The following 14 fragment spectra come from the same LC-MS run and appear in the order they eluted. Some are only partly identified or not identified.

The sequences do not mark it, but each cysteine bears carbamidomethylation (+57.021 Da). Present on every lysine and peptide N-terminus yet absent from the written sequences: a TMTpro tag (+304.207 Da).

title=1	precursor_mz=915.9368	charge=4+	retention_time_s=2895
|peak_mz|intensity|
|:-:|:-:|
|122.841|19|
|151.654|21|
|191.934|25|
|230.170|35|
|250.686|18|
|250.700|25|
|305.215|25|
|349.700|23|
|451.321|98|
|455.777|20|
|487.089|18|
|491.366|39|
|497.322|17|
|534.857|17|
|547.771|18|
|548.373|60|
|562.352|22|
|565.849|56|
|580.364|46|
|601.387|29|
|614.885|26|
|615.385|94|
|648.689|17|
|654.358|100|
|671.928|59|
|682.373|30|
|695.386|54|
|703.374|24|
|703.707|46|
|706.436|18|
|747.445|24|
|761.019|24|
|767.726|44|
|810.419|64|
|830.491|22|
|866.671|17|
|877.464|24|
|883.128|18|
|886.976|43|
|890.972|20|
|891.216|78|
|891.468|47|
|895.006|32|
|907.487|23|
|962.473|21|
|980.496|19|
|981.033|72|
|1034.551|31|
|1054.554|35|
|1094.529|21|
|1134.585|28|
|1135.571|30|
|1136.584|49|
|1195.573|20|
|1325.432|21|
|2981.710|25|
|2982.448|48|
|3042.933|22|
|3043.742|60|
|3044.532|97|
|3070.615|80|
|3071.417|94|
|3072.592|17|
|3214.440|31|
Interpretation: KQQHVISTEEGDM[+15.9949]METNS[+79.9663]TDDEK
Assignment confidence: fair
Alternatives: KQQHVISTEEGDM[+15.9949]METNST[+79.9663]DDEK [speculative]
From protein: Histone deacetylase complex subunit SAP130 (Sap130, Q8BIH0)
Organism: Mus musculus
Fragment annotation for the leading candidate: b(12)+++ (654.358); y(1) (451.321); b(5)++ (615.385); b(12)++ (981.033); y(4) (810.419); b(6)++ (671.928); b(4)++ (565.849); y(3) (695.386); y(2) (580.364); b(13)+++ isotope (703.707); b(13)++ (1054.554); b(10)++ (895.006); whole tag (305.215); b(13)+++ (703.374); b(9)++ (830.491); y(2)-H2O (562.352); y(7)-H3PO4 (1094.529); y(8)-H3PO4 (1195.573); y(6)-H3PO4 (980.496); y(7)-H3PO4++ (547.771); b(7)-H2O++ (706.436); b(3)++ (497.322)

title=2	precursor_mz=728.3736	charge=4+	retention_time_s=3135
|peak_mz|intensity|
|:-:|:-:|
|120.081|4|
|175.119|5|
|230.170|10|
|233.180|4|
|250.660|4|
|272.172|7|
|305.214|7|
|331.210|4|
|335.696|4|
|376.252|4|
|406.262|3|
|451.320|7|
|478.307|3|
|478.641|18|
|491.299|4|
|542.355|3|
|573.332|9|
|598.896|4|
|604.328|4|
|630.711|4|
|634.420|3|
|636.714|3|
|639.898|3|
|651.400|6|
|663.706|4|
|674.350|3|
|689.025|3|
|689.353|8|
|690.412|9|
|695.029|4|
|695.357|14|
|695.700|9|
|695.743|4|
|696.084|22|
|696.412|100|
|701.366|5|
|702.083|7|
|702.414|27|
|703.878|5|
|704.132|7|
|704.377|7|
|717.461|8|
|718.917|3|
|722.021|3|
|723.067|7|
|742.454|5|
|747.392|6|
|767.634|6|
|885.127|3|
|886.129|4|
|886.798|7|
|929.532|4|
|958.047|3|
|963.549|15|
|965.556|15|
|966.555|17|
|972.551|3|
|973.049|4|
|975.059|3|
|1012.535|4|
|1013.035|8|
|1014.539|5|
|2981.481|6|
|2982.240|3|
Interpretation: AQS[+79.9663]PCFGDDDPAKKEPR
Assignment confidence: good
Mass error: +3.0 ppm
Cleavages seen: 5 of 16
From protein: Secernin-1 (Scrn1, Q9CZC8)
Organism: Mus musculus
Order not fixed by the main ion series: Q2-S3, P4-D10, P11-E15
Fragment annotation: y(7)+++ (478.641); b(3)-H3PO4 (573.332); y(7)++ (717.461); y(2) (272.172); p-H3PO4++++ 2nd isotope (704.377); whole tag (305.214); p-H3PO4++++ isotope (704.132); y(14)+++ (747.392); p-H3PO4++++ (703.878); y(1) (175.119); immonium F (120.081); b(1) (376.252)

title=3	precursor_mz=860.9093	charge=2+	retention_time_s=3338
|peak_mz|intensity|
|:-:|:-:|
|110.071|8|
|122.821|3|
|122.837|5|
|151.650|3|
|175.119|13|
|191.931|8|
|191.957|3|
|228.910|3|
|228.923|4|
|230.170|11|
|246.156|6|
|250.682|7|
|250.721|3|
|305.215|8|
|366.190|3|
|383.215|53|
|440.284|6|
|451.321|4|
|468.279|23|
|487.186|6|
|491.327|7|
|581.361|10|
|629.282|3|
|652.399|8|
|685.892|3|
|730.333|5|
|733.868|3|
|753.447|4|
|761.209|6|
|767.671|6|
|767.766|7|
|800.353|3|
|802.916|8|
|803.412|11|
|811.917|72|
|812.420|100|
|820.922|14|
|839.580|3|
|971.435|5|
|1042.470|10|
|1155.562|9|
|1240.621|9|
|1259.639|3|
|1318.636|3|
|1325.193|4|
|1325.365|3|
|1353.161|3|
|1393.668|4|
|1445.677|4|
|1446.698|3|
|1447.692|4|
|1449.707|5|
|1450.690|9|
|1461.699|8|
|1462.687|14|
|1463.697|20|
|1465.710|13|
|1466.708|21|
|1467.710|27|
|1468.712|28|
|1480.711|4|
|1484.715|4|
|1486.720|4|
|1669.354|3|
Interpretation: YLATAS[+79.9663]TMDHAR
Assignment confidence: good
Mass error: +3.7 ppm
Cleavages seen: 9 of 11
From protein: Myelin basic protein (Mbp, P04370)
Organism: Mus musculus
Order not fixed by the main ion series: A5-S6, M8-D9
Fragment annotation: p-H3PO4++ isotope (812.420); p-H3PO4++ (811.917); y(3) (383.215); b(1) (468.279); y(1) (175.119); b(2) (581.361); y(10)-H3PO4 (1042.470); b(9)-H3PO4 (1240.621); y(11)-H3PO4 (1155.562); immonium H (110.071); whole tag (305.215); b(3) (652.399); a(1) (440.284); y(2) (246.156); y(6) (730.333); y(9)-H3PO4 (971.435); b(4) (753.447); y(3)-NH3 (366.190); y(5) (629.282)

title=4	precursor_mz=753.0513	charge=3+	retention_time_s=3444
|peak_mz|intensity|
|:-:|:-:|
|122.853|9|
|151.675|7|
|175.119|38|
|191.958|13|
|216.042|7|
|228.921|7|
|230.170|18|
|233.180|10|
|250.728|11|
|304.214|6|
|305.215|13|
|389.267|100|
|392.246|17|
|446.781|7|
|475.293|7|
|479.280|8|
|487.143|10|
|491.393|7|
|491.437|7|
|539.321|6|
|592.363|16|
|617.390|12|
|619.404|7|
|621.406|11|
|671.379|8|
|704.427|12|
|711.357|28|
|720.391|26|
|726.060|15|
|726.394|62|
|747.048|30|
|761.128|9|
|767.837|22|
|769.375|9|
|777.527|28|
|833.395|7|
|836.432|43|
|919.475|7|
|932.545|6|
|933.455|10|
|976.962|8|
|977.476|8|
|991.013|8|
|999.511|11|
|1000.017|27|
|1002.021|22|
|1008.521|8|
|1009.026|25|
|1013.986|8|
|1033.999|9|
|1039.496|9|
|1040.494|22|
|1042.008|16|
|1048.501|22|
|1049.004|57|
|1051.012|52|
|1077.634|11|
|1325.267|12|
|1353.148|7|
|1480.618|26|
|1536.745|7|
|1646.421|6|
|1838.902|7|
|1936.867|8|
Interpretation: SSLEDTY[+79.9663]GAGDGLKR
Assignment confidence: firm
Mass error: +1.6 ppm
Cleavages seen: 11 of 14
From protein: IQ motif and SEC7 domain-containing protein 2 (Iqsec2, Q5DU25)
Organism: Mus musculus
Order not fixed by the main ion series: T6-Y7, G8-A9, G12-L13
Fragment annotation: y(4)++ (389.267); b(5) (836.432); y(1) (175.119); p-H2O+++ (747.048); y(4) (777.527); y(10)++ (711.357); p-H3PO4+++ (720.391); b(11) (1480.618); b(1) (392.246); b(3) (592.363); b(14)++ (1042.008); whole tag (305.215); y(8) (1077.634); y(14)++ (933.455); b(2) (479.280); y(6)++ (475.293); immonium Y(ph) (216.042); b(6)-H2O (919.475); y(12)++ (833.395); y(11) (1536.745); y(5)++ (446.781); y(2)++ (304.214); y(6)-NH3 (932.545); y(8)++ (539.321)

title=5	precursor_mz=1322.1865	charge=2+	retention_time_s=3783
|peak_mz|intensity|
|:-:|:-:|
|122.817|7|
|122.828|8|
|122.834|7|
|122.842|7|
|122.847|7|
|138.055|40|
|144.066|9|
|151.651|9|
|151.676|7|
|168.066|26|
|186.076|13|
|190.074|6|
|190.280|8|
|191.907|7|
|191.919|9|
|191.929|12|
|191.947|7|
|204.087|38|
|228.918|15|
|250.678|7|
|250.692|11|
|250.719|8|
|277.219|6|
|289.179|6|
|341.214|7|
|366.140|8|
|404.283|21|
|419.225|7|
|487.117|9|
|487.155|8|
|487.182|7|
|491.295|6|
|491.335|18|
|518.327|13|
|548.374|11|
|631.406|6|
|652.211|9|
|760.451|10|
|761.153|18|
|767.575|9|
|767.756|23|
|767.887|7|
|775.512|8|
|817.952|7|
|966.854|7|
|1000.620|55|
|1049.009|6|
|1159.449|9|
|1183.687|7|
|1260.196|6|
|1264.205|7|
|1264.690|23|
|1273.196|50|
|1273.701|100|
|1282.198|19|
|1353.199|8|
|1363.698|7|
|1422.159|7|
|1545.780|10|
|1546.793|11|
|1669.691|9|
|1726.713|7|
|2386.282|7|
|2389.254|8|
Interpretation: VNLEESTGVENS[+79.9663]PAGARPK
Assignment confidence: good
Mass error: +0.8 ppm
Cleavages seen: 7 of 18
From protein: Sec1 family domain-containing protein 1 (Scfd1, Q8BRF7)
Organism: Mus musculus
Order not fixed by the main ion series: E5-S12, P13-G15, A16-R17, P18-K19
Fragment annotation: p-H3PO4++ isotope (1273.701); y(7) (1000.620); p-H3PO4++ (1273.196); b(1) (404.283); b(2) (518.327); y(2) (548.374); b(12)-H3PO4 isotope (1546.793); b(4) (760.451); b(12)-H3PO4 (1545.780); y(4) (775.512); y(9)-H3PO4 (1183.687); b(3) (631.406)

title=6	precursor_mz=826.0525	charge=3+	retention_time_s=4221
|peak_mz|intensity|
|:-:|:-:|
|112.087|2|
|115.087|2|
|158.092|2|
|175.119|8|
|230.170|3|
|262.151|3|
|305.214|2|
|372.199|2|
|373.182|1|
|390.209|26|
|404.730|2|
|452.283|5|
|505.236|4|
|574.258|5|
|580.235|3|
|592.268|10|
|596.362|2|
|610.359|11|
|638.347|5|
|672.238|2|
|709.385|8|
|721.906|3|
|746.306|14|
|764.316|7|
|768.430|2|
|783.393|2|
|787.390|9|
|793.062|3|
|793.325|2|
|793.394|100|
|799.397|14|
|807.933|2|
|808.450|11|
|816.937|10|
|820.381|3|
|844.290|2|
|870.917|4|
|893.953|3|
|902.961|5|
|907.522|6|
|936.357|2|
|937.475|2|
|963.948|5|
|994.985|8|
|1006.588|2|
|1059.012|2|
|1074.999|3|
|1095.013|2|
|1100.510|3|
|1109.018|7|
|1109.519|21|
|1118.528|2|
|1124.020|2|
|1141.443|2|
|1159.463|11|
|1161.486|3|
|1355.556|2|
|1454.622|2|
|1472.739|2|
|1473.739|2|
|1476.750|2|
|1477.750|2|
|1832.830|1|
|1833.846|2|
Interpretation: FGEAVVVGRPGS[+79.9663]GDGDSDQSR
Assignment confidence: good
Mass error: +0.2 ppm
Cleavages seen: 14 of 20
From protein: Voltage-dependent R-type calcium channel subunit alpha-1E (Cacna1e, Q61290)
Organism: Mus musculus
Order not fixed by the main ion series: G2-E3, G8-R9, P10-S12, G13-D14, G15-D16
Fragment annotation: p-H3PO4+++ (793.394); y(3) (390.209); y(7)-H2O (746.306); y(12)-H3PO4 (1159.463); b(9)++ (610.359); b(5) (808.450); y(5) (592.268); b(18)-H3PO4++ (994.985); b(4) (709.385); y(1) (175.119); y(7) (764.316); b(6) (907.522); y(5)-H2O (574.258); b(1) (452.283); b(3) (638.347); y(20)-H3PO4++ (963.948); y(18)-H3PO4++ (870.917); y(4) (505.236); y(2) (262.151); b(16)-H3PO4++ (893.953); y(12)-H3PO4++ (580.235); p-NH3+++ (820.381); b(12)-H3PO4++ (721.906); b(14)-H3PO4++ (807.933); b(19)-H3PO4++ (1059.012); y(9) (936.357); immonium R-NH3 (112.087); y(1)-NH3 (158.092); b(17)-H3PO4++ (937.475); b(7) (1006.588); whole tag (305.214); y(3)-H2O (372.199); y(3)-NH3 (373.182)

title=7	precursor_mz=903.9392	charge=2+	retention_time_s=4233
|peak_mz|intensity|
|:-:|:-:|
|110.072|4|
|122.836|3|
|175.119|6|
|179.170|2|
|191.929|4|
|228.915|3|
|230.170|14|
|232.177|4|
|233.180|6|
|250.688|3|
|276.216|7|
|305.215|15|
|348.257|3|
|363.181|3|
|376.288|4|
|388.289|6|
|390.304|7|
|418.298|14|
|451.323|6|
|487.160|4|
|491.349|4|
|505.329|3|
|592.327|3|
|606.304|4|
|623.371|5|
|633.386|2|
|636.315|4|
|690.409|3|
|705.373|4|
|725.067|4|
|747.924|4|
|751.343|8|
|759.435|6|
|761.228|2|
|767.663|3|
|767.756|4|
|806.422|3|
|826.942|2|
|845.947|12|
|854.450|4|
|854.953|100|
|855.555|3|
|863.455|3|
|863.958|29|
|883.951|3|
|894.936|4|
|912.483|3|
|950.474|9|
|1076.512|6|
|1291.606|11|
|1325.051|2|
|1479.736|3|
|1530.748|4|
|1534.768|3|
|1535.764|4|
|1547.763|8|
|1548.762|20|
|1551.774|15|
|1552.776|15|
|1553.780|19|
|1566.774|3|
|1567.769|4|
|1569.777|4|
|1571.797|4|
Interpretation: LSQGS[+79.9663]GSSITAAGMR
Assignment confidence: firm
Mass error: -1.6 ppm
Cleavages seen: 9 of 14
From protein: Ras/Rap GTPase-activating protein SynGAP (Syngap1, F6SEU4)
Organism: Mus musculus
Order not fixed by the main ion series: G6-S7, S8-I9, T10-A12, G13-M14
Fragment annotation: p-H3PO4++ (854.953); whole tag (305.215); b(1) (418.298); y(14)-H3PO4 (1291.606); y(10) (950.474); a(1) (390.304); y(12)-H3PO4 (1076.512); y(1) (175.119); b(5)-H3PO4 (759.435); b(14)-H3PO4 isotope (1535.764); p-H2O++ (894.936); y(6) (606.304); y(8) (806.422); b(14)-H3PO4 (1534.768); b(2) (505.329); y(3) (363.181); b(4) (690.409); b(3) (633.386)

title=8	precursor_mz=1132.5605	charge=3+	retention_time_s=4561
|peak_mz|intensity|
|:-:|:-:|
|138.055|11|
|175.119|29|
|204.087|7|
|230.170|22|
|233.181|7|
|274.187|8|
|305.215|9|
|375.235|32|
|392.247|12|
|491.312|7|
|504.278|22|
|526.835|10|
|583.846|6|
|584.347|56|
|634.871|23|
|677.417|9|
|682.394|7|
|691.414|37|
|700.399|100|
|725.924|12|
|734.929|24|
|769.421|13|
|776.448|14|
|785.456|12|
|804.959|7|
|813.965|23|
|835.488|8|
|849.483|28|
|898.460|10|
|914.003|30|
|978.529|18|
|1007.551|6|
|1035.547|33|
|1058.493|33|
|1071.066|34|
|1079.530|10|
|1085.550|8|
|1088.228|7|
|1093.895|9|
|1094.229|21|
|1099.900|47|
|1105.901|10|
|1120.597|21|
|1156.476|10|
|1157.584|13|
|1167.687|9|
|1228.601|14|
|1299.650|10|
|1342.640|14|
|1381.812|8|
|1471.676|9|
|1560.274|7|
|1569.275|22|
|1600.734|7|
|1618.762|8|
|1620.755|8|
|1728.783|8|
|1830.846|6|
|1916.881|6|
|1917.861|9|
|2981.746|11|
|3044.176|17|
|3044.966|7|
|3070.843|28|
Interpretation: SVKEDTLSTGAEENAVCES[+79.9663]PVETVR
Assignment confidence: firm
Mass error: +4.0 ppm
Cleavages seen: 20 of 24
From protein: Breast carcinoma-amplified sequence 1 homolog (Bcas1, Q80YN3)
Organism: Mus musculus
Order not fixed by the main ion series: K3-E4, C17-S19, P20-V21
Fragment annotation: y(6) (700.399); b(5)++ (584.347); p-H3PO4+++ (1099.900); b(7)++ (691.414); b(15)++ (1071.066); y(9)-H3PO4 (1058.493); b(14)++ (1035.547); y(3) (375.235); b(12)++ (914.003); y(1) (175.119); b(11)++ (849.483); b(8)++ (734.929); b(10)++ (813.965); b(6)++ (634.871); y(4) (504.278); b(16)++ (1120.597); b(13)++ (978.529); b(9)-H2O++ (776.448); y(11)-H3PO4 (1228.601); y(12)-H3PO4 (1342.640); y(7)-H3PO4 (769.421); b(9)++ (785.456); b(8)-H2O++ (725.924); b(1) (392.247); b(19)-H3PO4++ (1299.650); y(9) (1156.476); y(8)-H3PO4 (898.460); b(4)++ (526.835); whole tag (305.215); y(13)-H3PO4 (1471.676); b(5) (1167.687); y(16)-H3PO4 (1728.783); y(2) (274.187); b(7) (1381.812); b(10)-H2O++ (804.959); y(6)-H2O (682.394); b(2) (491.312); y(14)-H3PO4 (1600.734); y(18)-H3PO4 (1916.881)

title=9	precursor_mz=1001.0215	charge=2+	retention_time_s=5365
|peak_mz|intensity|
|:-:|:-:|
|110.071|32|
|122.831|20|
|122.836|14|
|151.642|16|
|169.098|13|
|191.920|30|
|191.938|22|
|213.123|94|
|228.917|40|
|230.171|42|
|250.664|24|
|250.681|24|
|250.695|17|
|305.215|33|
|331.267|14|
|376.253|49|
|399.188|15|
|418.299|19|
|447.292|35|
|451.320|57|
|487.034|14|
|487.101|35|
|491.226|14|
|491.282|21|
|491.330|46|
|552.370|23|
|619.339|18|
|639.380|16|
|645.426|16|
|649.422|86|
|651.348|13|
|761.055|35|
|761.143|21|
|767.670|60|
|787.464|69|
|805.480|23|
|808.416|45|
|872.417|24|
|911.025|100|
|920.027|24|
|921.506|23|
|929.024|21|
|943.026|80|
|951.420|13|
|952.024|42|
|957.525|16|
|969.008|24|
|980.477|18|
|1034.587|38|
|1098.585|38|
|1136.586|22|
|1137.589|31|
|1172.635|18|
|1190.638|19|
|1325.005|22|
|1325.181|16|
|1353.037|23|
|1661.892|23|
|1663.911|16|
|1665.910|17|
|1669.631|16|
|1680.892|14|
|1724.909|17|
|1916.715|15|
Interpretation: AAM[+15.9949]YDIISS[+79.9663]PTK
Assignment confidence: good
Alternatives: AAM[+15.9949]YDIIS[+79.9663]SPTK [speculative]
Mass error: +4.9 ppm
Cleavages seen: 7 of 11
From protein: Nipped-B-like protein (Nipbl, Q6KCD5)
Organism: Mus musculus
Order not fixed by the main ion series: M3-D5, S8-S9
Fragment annotation for the leading candidate: y(3) (649.422); y(1) (451.320); b(1) (376.253); b(5)-CH4SO (808.416); p-H3PO4++ (952.024); b(7) (1098.585); b(7)-CH4SO (1034.587); b(2) (447.292); whole tag (305.215); b(5) (872.417); b(6)-CH4SO (921.506); y(2) (552.370); y(5)-H3PO4 (805.480)

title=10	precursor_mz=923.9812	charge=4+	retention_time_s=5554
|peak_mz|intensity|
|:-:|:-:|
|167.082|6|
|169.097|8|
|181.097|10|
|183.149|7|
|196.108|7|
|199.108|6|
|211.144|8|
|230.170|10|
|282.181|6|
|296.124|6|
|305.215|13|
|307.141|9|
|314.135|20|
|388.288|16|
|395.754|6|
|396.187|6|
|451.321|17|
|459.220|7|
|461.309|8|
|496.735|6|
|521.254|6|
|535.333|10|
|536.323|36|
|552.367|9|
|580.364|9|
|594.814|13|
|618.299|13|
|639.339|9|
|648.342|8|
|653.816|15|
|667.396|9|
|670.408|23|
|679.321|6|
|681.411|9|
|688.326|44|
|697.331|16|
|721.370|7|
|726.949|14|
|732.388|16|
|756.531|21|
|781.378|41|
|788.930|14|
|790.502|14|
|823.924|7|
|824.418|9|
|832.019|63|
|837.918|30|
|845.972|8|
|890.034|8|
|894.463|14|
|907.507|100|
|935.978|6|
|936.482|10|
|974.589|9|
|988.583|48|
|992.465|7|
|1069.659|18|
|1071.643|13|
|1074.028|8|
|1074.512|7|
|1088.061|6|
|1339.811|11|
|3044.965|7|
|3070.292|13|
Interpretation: DVSDERLS[+79.9663]PAKS[+79.9663]PSLSPSPPSPIEK
Assignment confidence: speculative
Alternatives: DVSDERLS[+79.9663]PAKSPSLS[+79.9663]PSPPSPIEK [speculative]; DVSDERLS[+79.9663]PAKSPSLSPS[+79.9663]PPSPIEK [speculative]; DVSDERLS[+79.9663]PAKSPS[+79.9663]LSPSPPSPIEK [speculative]
From protein: Microtubule-associated protein 1B (Map1b, P14873)
Organism: Mus musculus
Fragment annotation for the leading candidate: y(7)++ (536.323); y(1) (451.321); y(4) (790.502); y(7) (1071.643); whole tag (305.215); b(8)-H3PO4++ (594.814); y(2) (580.364); y(6) (974.589); b(4) (721.370); y(4)++ (395.754)

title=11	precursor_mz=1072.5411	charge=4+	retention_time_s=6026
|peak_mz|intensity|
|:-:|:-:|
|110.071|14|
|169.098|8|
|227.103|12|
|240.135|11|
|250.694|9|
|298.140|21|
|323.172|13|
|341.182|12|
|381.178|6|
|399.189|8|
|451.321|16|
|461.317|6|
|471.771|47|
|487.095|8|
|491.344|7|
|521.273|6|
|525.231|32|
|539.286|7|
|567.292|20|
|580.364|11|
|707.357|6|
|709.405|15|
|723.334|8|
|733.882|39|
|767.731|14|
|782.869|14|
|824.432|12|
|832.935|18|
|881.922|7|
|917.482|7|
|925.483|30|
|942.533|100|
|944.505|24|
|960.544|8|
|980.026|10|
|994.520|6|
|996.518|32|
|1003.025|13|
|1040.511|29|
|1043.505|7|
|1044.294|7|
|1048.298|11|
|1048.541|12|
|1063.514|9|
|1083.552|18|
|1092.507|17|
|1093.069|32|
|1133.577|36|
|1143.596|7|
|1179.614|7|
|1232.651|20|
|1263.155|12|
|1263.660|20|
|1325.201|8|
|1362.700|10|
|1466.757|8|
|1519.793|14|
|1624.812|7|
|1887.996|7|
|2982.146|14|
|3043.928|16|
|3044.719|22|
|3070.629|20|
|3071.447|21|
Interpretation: RS[+79.9663]PLSDPPSQDPTPAATPEAPSAISTVVHATDEEK
Assignment confidence: good
Alternatives: RSPLS[+79.9663]DPPSQDPTPAATPEAPSAISTVVHATDEEK [speculative]
Mass error: +2.6 ppm
Cleavages seen: 17 of 34
From protein: Transforming acidic coiled-coil-containing protein 2 (Tacc2, Q9JJG0)
Organism: Mus musculus
Order not fixed by the main ion series: S2-S5, P7-D11, P12-T13, P14-A16, P18-E19, P21-I24, S25-V27, A30-T31
Fragment annotation for the leading candidate: b(6)-H3PO4 (942.533); b(6)-H3PO4++ (471.771); b(11)-H3PO4++ (733.882); y(7) (1133.577); y(18)++ (1093.069); y(6) (996.518); int. PPSQD (525.231); b(5) (925.483); b(6) (1040.511); y(15)++ (944.505); int. PEA (298.140); y(7)++ (567.292); y(22)++ isotope (1263.660); y(8) (1232.651); b(13)-H3PO4++ (832.935); y(1) (451.321); y(3) (709.405); y(11) (1519.793); immonium H (110.071); b(11)++ (782.869); b(17)-H3PO4++ (1003.025); int. TPAA (341.182); int. PE (227.103); y(4) (824.432); y(22)++ (1263.155); int. PAA (240.135); y(2) (580.364); y(16)++ (980.026); int. PA (169.098); b(11)-H3PO4 (1466.757); int. ATPE (399.189); b(13)++ (881.922); y(19)++ (1143.596); y(15) (1887.996); b(17)-NH3++ (1043.505); int. PTPAAT (539.286); b(1) (461.317); b(3)-H2O (707.357)

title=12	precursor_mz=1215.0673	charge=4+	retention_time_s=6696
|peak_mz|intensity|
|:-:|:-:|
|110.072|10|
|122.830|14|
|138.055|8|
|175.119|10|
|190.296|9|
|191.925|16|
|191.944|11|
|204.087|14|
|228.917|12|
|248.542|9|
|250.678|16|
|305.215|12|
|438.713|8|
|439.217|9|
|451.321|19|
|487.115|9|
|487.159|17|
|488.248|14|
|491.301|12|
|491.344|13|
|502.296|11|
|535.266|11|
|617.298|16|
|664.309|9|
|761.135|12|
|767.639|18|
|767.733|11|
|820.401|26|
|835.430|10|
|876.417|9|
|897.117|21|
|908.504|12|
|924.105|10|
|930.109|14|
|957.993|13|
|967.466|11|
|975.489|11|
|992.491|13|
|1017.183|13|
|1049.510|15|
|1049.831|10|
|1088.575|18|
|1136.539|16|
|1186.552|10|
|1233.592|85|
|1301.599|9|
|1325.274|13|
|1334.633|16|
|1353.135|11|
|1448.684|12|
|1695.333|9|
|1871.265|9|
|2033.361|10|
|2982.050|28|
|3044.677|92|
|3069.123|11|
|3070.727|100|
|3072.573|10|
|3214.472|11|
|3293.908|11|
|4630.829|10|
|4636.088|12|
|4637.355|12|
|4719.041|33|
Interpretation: S[+79.9663]YSHDVLPKES[+79.9663]PSSTEADGELYTFNTPSGTAGVETQMR
Assignment confidence: tentative
Alternatives: SYS[+79.9663]HDVLPKES[+79.9663]PSSTEADGELYTFNTPSGTAGVETQMR [speculative]; S[+79.9663]YSHDVLPKESPSS[+79.9663]TEADGELYTFNTPSGTAGVETQMR [speculative]; S[+79.9663]YSHDVLPKESPS[+79.9663]STEADGELYTFNTPSGTAGVETQMR [speculative]
Fragment annotation for the leading candidate: y(12) (1233.592); y(7) (820.401); b(7)-H3PO4 (1088.575); y(11) (1136.539); y(12)++ (617.298); y(13) (1334.633); y(10) (1049.510); b(6)-H3PO4++ (488.248); y(9) (992.491); whole tag (305.215); y(14) (1448.684); y(4) (535.266); b(6)-H3PO4 (975.489); y(1) (175.119); immonium H (110.072); b(7) (1186.552); y(5) (664.309); b(5)-H3PO4 (876.417); b(5)-H3PO4++ isotope (439.217); b(5)-H3PO4++ (438.713)

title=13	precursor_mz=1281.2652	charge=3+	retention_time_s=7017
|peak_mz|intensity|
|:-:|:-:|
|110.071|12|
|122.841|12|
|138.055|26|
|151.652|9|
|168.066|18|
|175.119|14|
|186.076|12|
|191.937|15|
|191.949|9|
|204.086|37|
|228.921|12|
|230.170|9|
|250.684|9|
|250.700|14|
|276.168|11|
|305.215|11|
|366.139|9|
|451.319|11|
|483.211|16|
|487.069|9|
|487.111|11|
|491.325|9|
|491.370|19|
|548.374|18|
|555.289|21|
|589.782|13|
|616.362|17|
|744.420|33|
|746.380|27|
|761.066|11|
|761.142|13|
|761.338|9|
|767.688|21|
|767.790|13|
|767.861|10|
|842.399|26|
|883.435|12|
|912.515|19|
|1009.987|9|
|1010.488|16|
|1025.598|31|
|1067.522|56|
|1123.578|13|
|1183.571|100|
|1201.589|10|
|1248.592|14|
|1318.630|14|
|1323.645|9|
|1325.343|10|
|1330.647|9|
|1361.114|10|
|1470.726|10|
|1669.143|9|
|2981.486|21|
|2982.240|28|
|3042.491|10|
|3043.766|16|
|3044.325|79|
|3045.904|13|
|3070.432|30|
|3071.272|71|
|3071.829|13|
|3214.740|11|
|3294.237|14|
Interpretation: S[+79.9663]IEQPALPSDWSEQNSAFFQQPSHGGNLETR
Assignment confidence: good
Mass error: +0.8 ppm
Cleavages seen: 10 of 30
From protein: Glutamate receptor-interacting protein 1 (Grip1, Q925T6)
Organism: Mus musculus
Order not fixed by the main ion series: S1-Q4, P5-A6, P8-F18, P22-S23, G25-E29
Fragment annotation: y(10) (1067.522); b(4)-H3PO4 (744.420); b(7)-H3PO4 (1025.598); y(7) (746.380); b(4) (842.399); b(6)-H3PO4 (912.515); b(3)-H3PO4 (616.362); b(6) (1010.488); y(1) (175.119); y(11)-NH3++ (589.782); b(7) (1123.578); y(8) (883.435); immonium H (110.071); y(2) (276.168); whole tag (305.215); y(13) (1470.726); y(12) (1323.645)

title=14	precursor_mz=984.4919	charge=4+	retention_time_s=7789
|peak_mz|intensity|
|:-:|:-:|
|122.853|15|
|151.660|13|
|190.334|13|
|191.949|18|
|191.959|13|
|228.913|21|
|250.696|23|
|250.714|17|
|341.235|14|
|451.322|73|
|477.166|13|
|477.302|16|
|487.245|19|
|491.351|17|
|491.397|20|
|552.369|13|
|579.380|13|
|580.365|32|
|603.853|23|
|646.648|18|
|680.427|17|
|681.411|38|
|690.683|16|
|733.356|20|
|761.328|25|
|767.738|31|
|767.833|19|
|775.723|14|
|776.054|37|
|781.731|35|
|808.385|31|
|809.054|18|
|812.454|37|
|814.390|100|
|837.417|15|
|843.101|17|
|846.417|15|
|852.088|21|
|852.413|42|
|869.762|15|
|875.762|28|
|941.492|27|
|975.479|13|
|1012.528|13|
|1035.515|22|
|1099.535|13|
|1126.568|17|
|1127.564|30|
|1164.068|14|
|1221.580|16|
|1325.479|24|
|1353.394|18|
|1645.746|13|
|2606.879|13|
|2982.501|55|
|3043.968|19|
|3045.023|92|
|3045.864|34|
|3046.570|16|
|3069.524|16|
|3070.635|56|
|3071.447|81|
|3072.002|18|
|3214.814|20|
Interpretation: KSEPSS[+79.9663]PDHGSSAIEQDLAALDAEMTQK
Assignment confidence: fair
Alternatives: KSEPS[+79.9663]SPDHGSSAIEQDLAALDAEMTQK [speculative]
Fragment annotation for the leading candidate: b(17)+++ (814.390); y(1) (451.322); b(16)+++ (776.054); b(19)+++ (875.762); b(6)-H3PO4++ (603.853); b(18)+++ (852.088); b(15)+++ (733.356); y(7) (1126.568); y(3) (680.427); b(3)++ (477.302); b(22)+++ (975.479); y(2) (579.380); b(15)++ (1099.535)

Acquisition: The analysed material came from Mus musculus. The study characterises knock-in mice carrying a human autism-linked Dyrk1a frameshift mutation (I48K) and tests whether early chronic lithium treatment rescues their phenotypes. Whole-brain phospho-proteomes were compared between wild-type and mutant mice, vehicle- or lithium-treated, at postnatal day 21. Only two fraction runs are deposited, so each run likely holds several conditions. Sample conditions: material: whole brain; time: postnatal day 21; extract: phosphopeptide immunoaffinity enrichment. The digestion used trypsin. Fragment spectra were generated by HCD and measured on Orbitrap Fusion.